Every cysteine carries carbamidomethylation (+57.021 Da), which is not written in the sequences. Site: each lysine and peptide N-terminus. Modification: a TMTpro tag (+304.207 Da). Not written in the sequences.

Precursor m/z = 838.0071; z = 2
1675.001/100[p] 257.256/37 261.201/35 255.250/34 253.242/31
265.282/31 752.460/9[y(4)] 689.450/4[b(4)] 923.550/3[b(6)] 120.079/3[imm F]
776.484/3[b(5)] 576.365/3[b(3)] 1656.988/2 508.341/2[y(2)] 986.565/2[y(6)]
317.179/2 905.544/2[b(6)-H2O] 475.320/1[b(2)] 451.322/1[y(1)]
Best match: GLTISFPFGK, 0.90
Modifications: only the fixed ones
Chemical formula: C68[13C]14H129N13[15N]4O19
Monoisotopic mass: 1674.0002 Da
Precursor mass error: -0.3 ppm
Explained intensity: 43%
Cleavages seen: 7 of 9
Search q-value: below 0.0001

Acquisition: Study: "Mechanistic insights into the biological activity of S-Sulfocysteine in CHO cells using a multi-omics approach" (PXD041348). Taxon: Cricetulus griseus. Sample conditions: run type: fraction series; strain: CHO-K1 GS; material: cells; extract: tryptic peptides, high pH reversed-phase fraction; fraction: fraction 4. Cleaved with trypsin. The instrument in this experiment was timsTOF Pro.